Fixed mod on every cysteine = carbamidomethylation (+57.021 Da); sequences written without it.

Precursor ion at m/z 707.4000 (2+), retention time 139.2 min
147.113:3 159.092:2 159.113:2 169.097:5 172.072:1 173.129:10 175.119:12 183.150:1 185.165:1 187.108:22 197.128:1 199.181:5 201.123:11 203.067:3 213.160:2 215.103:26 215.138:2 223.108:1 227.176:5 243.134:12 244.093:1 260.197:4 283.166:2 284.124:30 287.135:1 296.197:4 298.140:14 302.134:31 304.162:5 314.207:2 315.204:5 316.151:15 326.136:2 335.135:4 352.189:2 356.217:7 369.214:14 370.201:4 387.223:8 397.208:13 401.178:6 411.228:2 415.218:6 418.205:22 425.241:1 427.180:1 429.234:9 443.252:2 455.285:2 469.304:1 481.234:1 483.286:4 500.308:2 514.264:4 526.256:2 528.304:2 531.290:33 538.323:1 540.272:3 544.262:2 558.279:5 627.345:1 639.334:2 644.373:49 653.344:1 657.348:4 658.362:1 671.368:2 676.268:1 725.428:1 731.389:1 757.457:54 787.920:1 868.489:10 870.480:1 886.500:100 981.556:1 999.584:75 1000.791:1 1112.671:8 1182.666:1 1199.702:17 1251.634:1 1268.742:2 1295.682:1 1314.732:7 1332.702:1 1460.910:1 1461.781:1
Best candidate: VDSLLEILLNER, very strong, 99%
Modifications: none
Calculated mass: 1412.7875 Da
Share of listed intensity explained: 87%
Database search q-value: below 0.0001
From protein: Putative recombinase (Q8GJF8)
Measured neutral mass: 1412.785 Da
Order not shown by the fragments: none
Peaks accounted for: {"886.500": "y7", "999.584": "y8", "757.457": "y6", "644.373": "y5", "531.290": "y4", "302.134": "b3", "284.124": "b3-H2O", "215.103": "b2", "187.108": "a2", "418.205": "y3", "1199.702": "y10", "316.151": "internal DSL", "298.140": "internal DSL-H2O", "397.208": "b4-H2O", "243.134": "internal LE", "175.119": "y1", "201.123": "internal SL", "868.489": "y7-H2O", "173.129": "internal SL-CO", "429.234": "internal DSLL", "1112.671": "y9", "387.223": "a4", "356.217": "internal LLE", "1314.732": "y11", "401.178": "y3-NH3", "415.218": "b4", "227.176": "internal LL", "304.162": "y2", "199.181": "internal LL-CO", "657.348": "b6", "296.197": "internal SLL-H2O", "514.264": "y4-NH3", "203.067": "internal DS", "314.207": "internal SLL", "639.334": "b6-H2O", "215.138": "internal LE-CO", "528.304": "b5", "500.308": "a5", "443.252": "internal SLLE", "244.093": "internal NE", "627.345": "y5-NH3", "469.304": "internal LLEI", "1182.666": "y10-NH3", "287.135": "y2-NH3"}

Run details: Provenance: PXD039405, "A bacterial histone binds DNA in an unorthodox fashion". Recorded for this sample: organism: Bdellovibrio bacteriovorus; material: cells; extract: whole cell extract; method: Q Exactive, HCD, 120 min gradient. The proteins were cleaved with trypsin. Note that fragmentation was by HCD.